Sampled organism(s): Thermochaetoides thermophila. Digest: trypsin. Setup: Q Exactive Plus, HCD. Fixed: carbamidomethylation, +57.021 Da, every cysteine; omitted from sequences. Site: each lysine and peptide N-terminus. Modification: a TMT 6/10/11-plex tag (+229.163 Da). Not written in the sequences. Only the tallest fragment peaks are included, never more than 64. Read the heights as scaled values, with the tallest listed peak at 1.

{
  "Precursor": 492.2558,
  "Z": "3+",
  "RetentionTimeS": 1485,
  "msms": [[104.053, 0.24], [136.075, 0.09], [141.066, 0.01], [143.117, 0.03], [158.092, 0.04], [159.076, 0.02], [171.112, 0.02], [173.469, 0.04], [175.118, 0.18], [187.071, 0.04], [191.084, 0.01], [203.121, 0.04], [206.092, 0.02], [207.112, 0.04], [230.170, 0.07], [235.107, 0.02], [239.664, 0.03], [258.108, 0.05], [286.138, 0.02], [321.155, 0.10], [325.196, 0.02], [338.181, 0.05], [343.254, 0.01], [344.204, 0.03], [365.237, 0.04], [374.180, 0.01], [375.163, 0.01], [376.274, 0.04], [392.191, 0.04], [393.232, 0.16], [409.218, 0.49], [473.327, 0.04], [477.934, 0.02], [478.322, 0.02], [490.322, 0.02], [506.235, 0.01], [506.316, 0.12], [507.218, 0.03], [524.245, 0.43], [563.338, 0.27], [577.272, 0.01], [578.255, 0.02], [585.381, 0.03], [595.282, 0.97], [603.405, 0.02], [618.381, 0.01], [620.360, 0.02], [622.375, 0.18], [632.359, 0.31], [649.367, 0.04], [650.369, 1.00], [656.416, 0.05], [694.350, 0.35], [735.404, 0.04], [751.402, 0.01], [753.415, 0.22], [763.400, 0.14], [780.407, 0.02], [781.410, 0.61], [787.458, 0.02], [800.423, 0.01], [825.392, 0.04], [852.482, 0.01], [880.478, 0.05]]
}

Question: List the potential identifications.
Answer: YIGSMVADAYR [secure, 99%]

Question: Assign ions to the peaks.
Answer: {"175.118": "y1 +R", "338.181": "y2 +Y", "409.218": "y3 +A", "524.245": "y4 +D", "595.282": "y5 +A", "694.350": "y6 +V", "825.392": "y7 +M", "393.232": "b1 +Y", "506.316": "b2 +I", "563.338": "b3 +G", "650.369": "b4 +S", "781.410": "b5 +M", "880.478": "b6 +V", "158.092": "y1-NH3", "321.155": "y2-NH3", "392.191": "y3-NH3", "506.235": "y4-H2O", "507.218": "y4-NH3", "577.272": "y5-H2O", "578.255": "y5-NH3", "632.359": "b4-H2O", "763.400": "b5-H2O", "365.237": "a1", "478.322": "a2", "622.375": "a4", "753.415": "a5", "852.482": "a6", "143.117": "int IG-CO", "159.076": "int AD-CO", "171.112": "int IG", "187.071": "int AD", "207.112": "int AY-CO", "235.107": "int AY", "258.108": "int ADA", "286.138": "int VAD", "104.053": "immonium M", "136.075": "immonium Y", "230.170": "cleaved tag"}